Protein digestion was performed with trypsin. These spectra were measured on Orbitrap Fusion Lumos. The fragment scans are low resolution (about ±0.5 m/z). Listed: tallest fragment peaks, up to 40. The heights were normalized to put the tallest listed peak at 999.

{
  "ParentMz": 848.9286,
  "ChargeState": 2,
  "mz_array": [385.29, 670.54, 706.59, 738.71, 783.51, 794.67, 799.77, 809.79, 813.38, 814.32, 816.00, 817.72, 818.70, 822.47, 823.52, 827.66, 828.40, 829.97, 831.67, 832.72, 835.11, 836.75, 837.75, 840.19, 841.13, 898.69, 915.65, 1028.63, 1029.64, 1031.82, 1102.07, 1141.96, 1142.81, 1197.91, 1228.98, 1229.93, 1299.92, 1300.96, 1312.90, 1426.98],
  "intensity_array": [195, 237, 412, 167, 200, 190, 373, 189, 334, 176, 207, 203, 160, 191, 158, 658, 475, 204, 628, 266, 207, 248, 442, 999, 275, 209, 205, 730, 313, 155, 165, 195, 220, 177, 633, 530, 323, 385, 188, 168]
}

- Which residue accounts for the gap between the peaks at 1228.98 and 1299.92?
  A residue mass of 71.04, that of alanine (A), matches the observed gap of 70.94.

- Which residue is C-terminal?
  The residue is arginine (R).

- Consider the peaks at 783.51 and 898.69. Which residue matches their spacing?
  The separation is 115.18, consistent with aspartate (D) at residue mass 115.03.

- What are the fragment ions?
  y3	385.29
y6	670.54
y7	799.77
y9	1028.63
y10	1141.96
y11	1228.98
y12	1299.92
b8	783.51
b9	898.69
b12	1197.91
b13	1312.90
precursor-H2O²⁺	840.19
y9 M+1	1029.64
y11 M+1	1229.93

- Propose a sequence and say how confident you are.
  - APTQASLNDEGIDLPR, almost certain, 99%

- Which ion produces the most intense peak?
  m/z: 840.19 | Ion: precursor-H2O²⁺ | Description: the whole peptide after loss of water

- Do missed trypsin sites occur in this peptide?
  The peptide contains none.

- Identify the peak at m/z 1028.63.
  m/z 1028.63, ion y9, the last 9 residues (NDEGIDLPR), charge 1+.

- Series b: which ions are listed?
  b8, b9, b12 and b13.